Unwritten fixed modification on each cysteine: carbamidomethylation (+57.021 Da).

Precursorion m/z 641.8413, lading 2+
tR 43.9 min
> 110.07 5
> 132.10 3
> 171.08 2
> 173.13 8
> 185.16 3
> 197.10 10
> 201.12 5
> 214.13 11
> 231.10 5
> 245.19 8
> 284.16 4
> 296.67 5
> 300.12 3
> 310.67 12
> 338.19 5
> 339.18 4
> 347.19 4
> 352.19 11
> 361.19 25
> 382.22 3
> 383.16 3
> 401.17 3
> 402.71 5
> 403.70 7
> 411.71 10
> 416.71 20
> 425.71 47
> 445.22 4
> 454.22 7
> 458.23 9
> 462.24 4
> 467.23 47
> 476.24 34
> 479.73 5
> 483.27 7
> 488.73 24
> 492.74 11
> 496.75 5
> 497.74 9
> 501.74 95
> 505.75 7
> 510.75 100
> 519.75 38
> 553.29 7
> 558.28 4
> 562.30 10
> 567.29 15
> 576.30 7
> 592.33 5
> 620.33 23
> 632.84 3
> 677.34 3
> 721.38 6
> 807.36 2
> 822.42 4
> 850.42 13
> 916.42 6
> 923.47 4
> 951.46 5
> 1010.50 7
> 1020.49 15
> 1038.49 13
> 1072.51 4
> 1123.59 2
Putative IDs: {"GRPATHTETSIL": "99%"}
Calculated monoisotopic mass: 1281.6677 Da; Precursor error: +0.3 ppm; Matched intensity: 65%; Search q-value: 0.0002; Termini: one end was not made by the enzyme
Matched peaks:
* 110.07 = imm. H
* 132.10 = y1
* 173.13 = SI-CO internal
* 197.10 = b2-NH3
* 201.12 = SI internal
* 214.13 = b2
* 231.10 = TE internal
* 245.19 = y2
* 310.67 = b6^2+
* 352.19 = b7-H2O^2+
* 361.19 = b7^2+
* 382.22 = b4
* 416.71 = b8-H2O^2+
* 425.71 = b8^2+
* 467.23 = b9-H2O^2+
* 476.24 = b9^2+
* 483.27 = b5
* 510.75 = b10-H2O^2+
* 519.75 = b10^2+
* 567.29 = b11-H2O^2+
* 576.30 = b11^2+
* 592.33 = a6
* 620.33 = b6
* 632.84 = precursor-H2O^2+
* 721.38 = b7
* 822.42 = a8
* 850.42 = b8
* 923.47 = a9
* 951.46 = b9
* 1010.50 = a10
* 1020.49 = b10-H2O
* 1038.49 = b10

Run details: Enzyme: trypsin. Instrument = Orbitrap Exploris 480; fragmentation = HCD.